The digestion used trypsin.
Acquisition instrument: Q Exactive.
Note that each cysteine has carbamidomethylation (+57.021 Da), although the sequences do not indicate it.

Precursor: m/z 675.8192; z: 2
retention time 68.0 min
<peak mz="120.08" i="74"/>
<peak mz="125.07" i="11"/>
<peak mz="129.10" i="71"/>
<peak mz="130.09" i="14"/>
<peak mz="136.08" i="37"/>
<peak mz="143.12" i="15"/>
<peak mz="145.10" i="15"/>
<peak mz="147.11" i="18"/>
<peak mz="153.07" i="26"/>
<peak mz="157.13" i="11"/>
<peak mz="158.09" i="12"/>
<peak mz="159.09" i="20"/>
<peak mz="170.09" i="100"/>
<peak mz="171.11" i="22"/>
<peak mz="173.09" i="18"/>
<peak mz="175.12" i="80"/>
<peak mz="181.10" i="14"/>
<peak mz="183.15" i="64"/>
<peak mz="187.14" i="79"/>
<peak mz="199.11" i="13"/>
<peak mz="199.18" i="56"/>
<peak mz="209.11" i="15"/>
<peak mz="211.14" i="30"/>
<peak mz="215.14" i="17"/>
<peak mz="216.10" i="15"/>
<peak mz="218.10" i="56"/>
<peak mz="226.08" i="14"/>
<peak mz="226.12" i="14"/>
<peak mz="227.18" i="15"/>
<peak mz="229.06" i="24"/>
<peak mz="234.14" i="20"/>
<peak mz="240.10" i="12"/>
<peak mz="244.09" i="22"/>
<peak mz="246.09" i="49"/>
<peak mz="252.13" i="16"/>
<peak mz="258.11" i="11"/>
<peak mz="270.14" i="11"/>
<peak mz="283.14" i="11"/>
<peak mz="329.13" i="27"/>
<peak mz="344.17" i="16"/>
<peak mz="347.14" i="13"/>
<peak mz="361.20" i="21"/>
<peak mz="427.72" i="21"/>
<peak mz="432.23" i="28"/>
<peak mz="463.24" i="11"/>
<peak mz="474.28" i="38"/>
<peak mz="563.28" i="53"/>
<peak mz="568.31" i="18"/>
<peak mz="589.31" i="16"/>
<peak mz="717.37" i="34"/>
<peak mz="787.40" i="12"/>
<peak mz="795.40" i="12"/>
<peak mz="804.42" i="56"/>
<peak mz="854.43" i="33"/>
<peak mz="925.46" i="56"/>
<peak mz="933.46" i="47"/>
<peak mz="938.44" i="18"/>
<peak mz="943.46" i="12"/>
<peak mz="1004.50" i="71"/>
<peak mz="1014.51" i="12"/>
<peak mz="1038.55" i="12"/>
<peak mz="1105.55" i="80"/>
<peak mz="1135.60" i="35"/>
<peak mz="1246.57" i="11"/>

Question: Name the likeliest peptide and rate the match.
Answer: {"NMTAEQIMAWR": "99%"}

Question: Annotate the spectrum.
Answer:
m/z 175.12: y_1
m/z 361.20: y_2
m/z 432.23: y_3
m/z 563.28: y_4
m/z 804.42: y_6
m/z 933.46: y_7
m/z 1004.50: y_8
m/z 1105.55: y_9
m/z 246.09: b_2
m/z 347.14: b_3
m/z 158.09: y_1-NH3
m/z 344.17: y_2-NH3
m/z 787.40: y_6-NH3
m/z 229.06: b_2-NH3
m/z 329.13: b_3-H2O
m/z 218.10: a_2
m/z 159.09: imm(W)

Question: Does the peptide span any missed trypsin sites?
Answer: Missed sites: 0.

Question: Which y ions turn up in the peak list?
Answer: y1, y2, y3, y4, y6, y7, y8 and y9.